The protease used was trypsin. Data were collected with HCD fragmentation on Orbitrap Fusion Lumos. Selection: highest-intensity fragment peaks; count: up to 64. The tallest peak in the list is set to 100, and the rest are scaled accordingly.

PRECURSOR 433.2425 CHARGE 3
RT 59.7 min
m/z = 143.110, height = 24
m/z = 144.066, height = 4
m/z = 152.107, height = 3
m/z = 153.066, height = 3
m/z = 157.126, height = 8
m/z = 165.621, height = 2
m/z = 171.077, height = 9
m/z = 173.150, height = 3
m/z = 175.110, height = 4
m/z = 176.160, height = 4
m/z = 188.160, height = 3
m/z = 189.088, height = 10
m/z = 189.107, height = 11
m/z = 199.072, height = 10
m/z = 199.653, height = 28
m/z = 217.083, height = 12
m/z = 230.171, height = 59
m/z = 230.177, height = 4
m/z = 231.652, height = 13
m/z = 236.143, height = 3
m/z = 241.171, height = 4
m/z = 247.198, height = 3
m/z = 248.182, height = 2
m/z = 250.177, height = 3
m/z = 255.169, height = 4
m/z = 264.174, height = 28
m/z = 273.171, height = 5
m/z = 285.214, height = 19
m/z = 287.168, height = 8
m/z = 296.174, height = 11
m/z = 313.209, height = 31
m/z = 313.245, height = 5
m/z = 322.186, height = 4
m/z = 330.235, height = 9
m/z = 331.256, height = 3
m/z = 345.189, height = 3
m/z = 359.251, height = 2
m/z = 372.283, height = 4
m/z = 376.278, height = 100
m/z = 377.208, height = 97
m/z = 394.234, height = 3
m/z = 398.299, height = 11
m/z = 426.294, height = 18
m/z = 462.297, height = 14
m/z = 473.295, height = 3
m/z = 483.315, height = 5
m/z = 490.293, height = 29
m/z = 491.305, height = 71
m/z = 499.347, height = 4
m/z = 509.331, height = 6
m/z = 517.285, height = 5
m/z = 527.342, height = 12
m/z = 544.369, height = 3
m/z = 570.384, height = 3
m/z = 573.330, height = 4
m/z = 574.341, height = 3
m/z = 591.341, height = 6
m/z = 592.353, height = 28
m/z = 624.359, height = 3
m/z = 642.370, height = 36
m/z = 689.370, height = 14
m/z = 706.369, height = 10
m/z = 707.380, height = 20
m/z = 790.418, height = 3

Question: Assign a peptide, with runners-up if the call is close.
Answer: [TMT6plex]-M[Oxidation]ITDTDK[TMT6plex], probability 99%

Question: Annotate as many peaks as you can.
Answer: y1 at 376.278, y2 at 491.305, y3 at 592.353, y4 at 707.380, b1 at 377.208, b2 at 490.293, b3 at 591.341, b4 at 706.369, y1-NH3 at 359.251, y2-H2O at 473.295, y3-H2O at 574.341, y4-H2O at 689.370, y4-H2O(2+) at 345.189, y5-H2O at 790.418, b2-CH4SO at 426.294, b3-CH4SO at 527.342, b3-H2O at 573.330, b4-CH4SO at 642.370, a2 at 462.297, int TD-CO at 189.088, int TD-H2O at 199.072, int TD at 217.083, tag ion at 230.171